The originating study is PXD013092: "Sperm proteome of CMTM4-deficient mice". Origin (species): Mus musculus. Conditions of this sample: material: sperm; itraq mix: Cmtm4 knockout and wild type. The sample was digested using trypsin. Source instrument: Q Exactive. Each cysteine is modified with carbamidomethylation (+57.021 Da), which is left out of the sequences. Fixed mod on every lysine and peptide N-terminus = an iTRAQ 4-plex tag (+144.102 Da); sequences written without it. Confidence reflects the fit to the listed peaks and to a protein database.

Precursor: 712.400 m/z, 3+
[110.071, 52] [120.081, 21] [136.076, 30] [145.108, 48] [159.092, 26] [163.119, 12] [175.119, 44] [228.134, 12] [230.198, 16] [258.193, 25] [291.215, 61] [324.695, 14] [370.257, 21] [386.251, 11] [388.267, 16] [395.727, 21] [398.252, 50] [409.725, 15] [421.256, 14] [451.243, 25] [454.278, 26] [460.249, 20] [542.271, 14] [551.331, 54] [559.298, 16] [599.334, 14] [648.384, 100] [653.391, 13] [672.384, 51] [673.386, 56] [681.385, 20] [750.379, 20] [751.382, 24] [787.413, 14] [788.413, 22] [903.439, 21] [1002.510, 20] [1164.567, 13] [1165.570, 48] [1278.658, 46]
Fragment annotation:
- 291.215: y1 +K
- 454.278: y2 +Y
- 551.331: y3 +P
- 648.384: y4 +P
- 324.695: y4(2+)
- 398.252: b3 +GPV
- 681.385: b5 +PW
- 409.725: b6(2+) +H
- 460.249: b7(2+) +T
- 451.243: b7-H2O(2+)
- 370.257: a3
- 653.391: a5
- 228.134: internal-IN
- 110.071: Imm-H
- 136.076: Imm-Y
- 159.092: Imm-W
- 145.108: cleaved tag
Matches:
* GPVPWHTINLDLPPYK: 99%
Modified residues: only the fixed ones; Formula: C97[13C]6H155N23[15N]2O24; Protein: Acid ceramidase (Asah1, Q9WV54); Species: Mus musculus; Precursor neutral mass: 2134.178 Da; Order taken from the database: G1-V3, P4-W5, I8-L12